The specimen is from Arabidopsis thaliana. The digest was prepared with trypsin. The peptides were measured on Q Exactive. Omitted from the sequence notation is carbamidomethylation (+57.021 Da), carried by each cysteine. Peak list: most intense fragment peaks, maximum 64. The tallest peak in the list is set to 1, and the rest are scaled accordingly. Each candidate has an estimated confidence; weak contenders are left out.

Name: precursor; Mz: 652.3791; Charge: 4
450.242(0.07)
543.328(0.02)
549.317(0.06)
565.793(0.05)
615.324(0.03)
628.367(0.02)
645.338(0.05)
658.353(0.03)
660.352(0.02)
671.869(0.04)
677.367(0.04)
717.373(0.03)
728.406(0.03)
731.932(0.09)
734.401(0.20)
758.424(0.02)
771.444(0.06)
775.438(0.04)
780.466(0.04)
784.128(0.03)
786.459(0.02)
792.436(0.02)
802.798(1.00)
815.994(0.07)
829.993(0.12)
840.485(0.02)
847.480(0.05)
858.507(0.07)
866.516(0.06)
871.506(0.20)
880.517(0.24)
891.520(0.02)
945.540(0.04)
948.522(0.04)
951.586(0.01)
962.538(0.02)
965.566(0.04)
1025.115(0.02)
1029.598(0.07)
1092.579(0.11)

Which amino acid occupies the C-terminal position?
It is arginine (R).

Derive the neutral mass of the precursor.
With 1.00728 as the proton mass, (m/z − 1.00728) × 4 = 2605.487 Da.

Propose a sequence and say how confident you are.
SLGGSRPGLPTGRLIPVTLGQVFQR (prob. 99%)

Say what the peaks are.
y23+++: 802.798
b18++: 880.517
y6: 734.401
b18-H2O++: 871.506
b17++: 829.993
b15++: 731.932
b21++: 1029.598
y3: 450.242
y4: 549.317
b16-H2O++: 771.444
y7: 847.480
y5: 677.367
y8: 948.522
b20++: 965.566
b16++: 780.466
y6-NH3: 717.373
y19++: 1025.115
y24+++: 840.485
y5-NH3: 660.352
y16++: 891.520

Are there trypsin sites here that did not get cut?
1 left uncut: after R13.